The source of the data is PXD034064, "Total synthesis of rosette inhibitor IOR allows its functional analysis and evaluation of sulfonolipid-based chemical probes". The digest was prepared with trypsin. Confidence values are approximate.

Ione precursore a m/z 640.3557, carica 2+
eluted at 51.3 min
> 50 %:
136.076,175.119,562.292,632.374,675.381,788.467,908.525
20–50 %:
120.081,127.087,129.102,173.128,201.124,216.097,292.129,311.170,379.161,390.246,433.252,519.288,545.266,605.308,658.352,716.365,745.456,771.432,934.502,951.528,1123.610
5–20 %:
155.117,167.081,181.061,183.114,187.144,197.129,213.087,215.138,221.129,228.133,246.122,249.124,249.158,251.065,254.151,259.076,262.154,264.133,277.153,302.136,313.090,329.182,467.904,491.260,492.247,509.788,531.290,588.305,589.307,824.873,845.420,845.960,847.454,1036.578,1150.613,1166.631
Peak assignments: [(175.12, "y1"), (262.15, "y2"), (433.25, "y3"), (562.29, "y4"), (675.38, "y5"), (788.47, "y6"), (951.53, "y7"), (1166.63, "y9"), (201.12, "b2"), (329.18, "b3"), (492.25, "b4"), (847.45, "b7"), (509.79, "b8 2+"), (545.27, "y4-NH3"), (658.35, "y5-NH3"), (771.43, "y6-NH3"), (934.50, "y7-NH3"), (531.29, "y8-H2O 2+"), (183.11, "b2-H2O"), (311.17, "b3-H2O"), (588.31, "b5-NH3"), (173.13, "a2"), (216.10, "int SQ"), (264.13, "int QY-CO"), (292.13, "int QY"), (379.16, "int SQY"), (136.08, "imm. Y")]
Best hit: ISQYLLEK(+43.01)SR
Confidence in the match: probable
PTMs: carbamylation on K8; Chemical formula: C56H94N16O18; Theoretical neutral mass: 1278.6932 Da; Intensity explained: 56%; Backbone bonds with an ion: 9 of 9; Measured neutral mass: 1278.697 Da; Stretches of unproven order: none